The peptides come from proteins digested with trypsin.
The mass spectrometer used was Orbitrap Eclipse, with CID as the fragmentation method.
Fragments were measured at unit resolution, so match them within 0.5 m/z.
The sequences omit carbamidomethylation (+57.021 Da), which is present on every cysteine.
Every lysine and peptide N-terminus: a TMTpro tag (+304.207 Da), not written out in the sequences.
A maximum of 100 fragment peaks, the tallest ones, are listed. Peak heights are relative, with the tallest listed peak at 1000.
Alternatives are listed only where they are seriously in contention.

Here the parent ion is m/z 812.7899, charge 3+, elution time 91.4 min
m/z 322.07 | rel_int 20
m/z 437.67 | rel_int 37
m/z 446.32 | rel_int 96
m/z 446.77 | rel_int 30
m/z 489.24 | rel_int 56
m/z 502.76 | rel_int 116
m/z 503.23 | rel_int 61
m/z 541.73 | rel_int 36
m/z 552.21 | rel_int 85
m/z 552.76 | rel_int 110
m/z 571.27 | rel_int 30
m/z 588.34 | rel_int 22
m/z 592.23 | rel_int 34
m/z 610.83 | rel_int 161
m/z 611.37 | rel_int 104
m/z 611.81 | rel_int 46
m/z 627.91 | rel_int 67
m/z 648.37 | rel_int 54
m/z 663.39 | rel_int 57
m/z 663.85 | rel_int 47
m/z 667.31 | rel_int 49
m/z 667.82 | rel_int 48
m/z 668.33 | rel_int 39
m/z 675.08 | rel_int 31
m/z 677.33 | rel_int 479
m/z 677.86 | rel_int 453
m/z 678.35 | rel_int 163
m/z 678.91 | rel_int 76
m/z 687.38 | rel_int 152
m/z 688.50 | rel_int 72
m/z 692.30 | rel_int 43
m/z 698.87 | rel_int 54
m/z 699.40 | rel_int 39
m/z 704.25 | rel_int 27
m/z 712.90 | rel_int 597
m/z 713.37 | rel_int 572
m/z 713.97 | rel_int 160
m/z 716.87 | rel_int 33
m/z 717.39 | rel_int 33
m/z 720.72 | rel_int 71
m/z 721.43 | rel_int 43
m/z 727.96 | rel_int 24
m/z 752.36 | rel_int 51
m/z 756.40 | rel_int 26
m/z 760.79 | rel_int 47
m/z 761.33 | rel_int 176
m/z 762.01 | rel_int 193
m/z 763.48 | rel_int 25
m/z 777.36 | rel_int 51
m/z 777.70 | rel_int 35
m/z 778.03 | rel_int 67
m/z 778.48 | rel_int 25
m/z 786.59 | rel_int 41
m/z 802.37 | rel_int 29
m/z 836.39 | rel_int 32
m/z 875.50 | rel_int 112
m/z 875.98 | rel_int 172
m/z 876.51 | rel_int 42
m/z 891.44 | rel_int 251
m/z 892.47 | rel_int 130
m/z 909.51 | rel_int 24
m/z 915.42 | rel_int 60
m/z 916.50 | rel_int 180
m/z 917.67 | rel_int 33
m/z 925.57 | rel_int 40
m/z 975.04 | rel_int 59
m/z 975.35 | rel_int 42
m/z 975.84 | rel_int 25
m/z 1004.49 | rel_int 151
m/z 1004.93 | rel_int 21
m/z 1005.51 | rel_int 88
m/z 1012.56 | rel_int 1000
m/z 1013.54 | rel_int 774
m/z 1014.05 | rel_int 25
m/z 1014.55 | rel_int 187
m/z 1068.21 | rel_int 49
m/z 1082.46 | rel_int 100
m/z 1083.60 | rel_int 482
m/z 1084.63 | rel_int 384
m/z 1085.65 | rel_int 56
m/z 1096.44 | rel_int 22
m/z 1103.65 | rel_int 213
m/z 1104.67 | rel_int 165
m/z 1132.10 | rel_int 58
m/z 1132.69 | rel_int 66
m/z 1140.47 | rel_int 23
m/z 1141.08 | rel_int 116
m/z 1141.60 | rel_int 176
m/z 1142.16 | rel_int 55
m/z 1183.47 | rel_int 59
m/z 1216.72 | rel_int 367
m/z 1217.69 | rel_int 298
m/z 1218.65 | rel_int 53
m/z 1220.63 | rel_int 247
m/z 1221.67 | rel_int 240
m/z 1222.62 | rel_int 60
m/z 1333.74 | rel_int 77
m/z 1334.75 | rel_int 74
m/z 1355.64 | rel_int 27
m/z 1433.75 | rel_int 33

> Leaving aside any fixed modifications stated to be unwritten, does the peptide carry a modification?
None.

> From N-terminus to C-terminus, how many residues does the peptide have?
18 residues.

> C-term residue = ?
Arginine, written R.

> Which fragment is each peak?
1012.56 -> y8; 1013.54 -> y8 iso1; 712.90 -> b10^2; 1083.60 -> y9; 677.33 -> b9^2; 1084.63 -> y9 iso1; 1216.72 -> b8; 1217.69 -> b8 iso1; 891.44 -> b5; 1220.63 -> y10; 1103.65 -> b7; 916.50 -> b14-NH3^2 or b14-H2O^2; 761.33 -> b11^2; 875.98 -> b13^2; 1104.67 -> b7 iso1; 610.83 -> y10^2; 687.38 -> y5; 1004.49 -> b6; 892.47 -> b5 iso1; 502.76 -> b6^2; 446.32 -> b5^2; 1333.74 -> y11; 1334.75 -> y11 iso1; 688.50 -> y5 iso1; 915.42 -> y7; 489.24 -> y3; 648.37 -> b3; 716.87 -> y12^2; 571.27 -> y4-NH3; 802.37 -> y6; 588.34 -> y4

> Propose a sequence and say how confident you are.
LTENEIVIHAPLDVVWQR, 99%

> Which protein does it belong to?
PKS cyclase/dehydratase (KY5_6666c, A0A291QJP1), residues 4 to 21.

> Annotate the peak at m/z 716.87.
m/z 716.87 is assigned as y12^2, that is, the last 12 residues (VIHAPLDVVWQR), charge 2+.

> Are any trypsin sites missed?
No missed cleavages.